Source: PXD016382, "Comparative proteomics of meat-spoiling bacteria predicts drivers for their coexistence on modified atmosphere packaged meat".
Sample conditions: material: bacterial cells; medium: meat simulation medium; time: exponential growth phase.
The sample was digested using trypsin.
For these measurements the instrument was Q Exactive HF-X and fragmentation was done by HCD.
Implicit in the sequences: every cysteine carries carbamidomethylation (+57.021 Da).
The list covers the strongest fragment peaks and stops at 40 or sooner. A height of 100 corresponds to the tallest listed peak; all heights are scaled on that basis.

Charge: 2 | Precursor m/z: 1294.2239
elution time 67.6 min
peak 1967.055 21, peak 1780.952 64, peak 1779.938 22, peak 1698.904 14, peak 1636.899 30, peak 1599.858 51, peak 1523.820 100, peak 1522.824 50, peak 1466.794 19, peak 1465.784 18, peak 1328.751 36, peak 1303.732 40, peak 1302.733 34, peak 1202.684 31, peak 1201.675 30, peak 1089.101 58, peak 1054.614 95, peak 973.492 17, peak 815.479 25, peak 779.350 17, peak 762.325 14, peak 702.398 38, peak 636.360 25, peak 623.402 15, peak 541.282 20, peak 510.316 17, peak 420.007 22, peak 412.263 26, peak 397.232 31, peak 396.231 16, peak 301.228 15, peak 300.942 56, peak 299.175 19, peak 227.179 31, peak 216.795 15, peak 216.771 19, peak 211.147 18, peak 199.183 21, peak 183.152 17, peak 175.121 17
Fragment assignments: 1054.614 (y11), 1522.824 (y15), 1303.732 (y13 M+1), 702.398 (y7), 1302.733 (y13), 1202.684 (y12 M+1), 227.179 (b2), 1201.675 (y12), 412.263 (b4), 815.479 (y8), 1779.938 (y18), 199.183 (a2), 541.282 (int PLWGS), 299.175 (int IGQ), 1466.794 (y14 M+1), 1465.784 (y14), 175.121 (y1), 396.231 (int IGQP)
Potential peptides:
#1 LIGQPLWGSIGYTFPAALGSQLAAR (strong, 90%)
Monoisotopic mass: 2586.3958 Da
Precursor mass error: +14.5 ppm
Backbone bonds with an ion: 11 of 24
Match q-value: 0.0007
Neutral mass: 2586.433 Da
Stretches of unproven order: G3-Q4, P5-W7, G8-I10, P15-A17, G19-A24